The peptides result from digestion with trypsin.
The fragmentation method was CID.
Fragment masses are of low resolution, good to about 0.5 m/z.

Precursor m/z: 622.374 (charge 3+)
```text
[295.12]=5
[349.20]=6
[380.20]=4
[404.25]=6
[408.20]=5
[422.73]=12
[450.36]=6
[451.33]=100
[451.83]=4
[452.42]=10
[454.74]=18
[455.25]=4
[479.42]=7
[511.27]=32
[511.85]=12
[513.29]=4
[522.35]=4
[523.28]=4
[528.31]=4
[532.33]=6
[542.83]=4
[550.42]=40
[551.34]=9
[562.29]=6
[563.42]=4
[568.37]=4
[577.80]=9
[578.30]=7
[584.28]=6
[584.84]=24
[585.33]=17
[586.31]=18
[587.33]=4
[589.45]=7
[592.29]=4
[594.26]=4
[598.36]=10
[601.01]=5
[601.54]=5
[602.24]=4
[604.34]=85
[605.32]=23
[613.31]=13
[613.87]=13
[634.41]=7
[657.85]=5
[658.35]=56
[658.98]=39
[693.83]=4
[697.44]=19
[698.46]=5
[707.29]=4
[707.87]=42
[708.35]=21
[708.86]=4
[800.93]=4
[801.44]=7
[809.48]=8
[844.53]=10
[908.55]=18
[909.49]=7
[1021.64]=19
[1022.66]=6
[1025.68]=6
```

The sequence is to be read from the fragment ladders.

Converting the precursor at m/z 622.374 (3+) to neutral mass gives 1864.100 Da.

Beginning at water plus a proton (19.018), read the y ions from the C-terminus:
y1 451.33: +432.31 = K(+304.21)
y2 550.42: +99.09 = V
y3 697.44: +147.02 = possibly F, or M(+15.99)
y4 844.53: +147.09 = F
From the final y ion to the full peptide (MH+): 1020.58 = a gap (residues unknown)

In the b series, reading runs from the N-terminus and begins at a proton (1.007):
b(n) 809.48: +808.47 = a gap (residues unknown)
b(n) 908.55: +99.07 = V
b(n) 1021.64: +113.09 = L/I

That gives [808.47]VLF[147.02]VK(tmtpro); these steps do not settle the rest. Each L may be isoleucine.

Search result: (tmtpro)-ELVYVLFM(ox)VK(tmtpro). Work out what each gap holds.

Gap 808.47 -> (tmtpro)-ELVY (808.466)
Gap 147.02 -> M(ox) (147.035)
Peptide mass: 1864.103 Da (calculated).

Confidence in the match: firm
Annotated peaks: 349.20 y3^2+, 422.73 y4^2+, 451.33 y1, 454.74 b5^2+, 479.42 y5^2+, 511.27 b6^2+, 550.42 y2, 551.34 y2 M+1, 584.84 b7^2+, 658.35 b8^2+, 697.44 y3, 698.46 y3 M+1, 707.87 b9^2+, 809.48 b4, 844.53 y4, 908.55 b5, 909.49 b5 M+1, 1021.64 b6, 1022.66 b6 M+1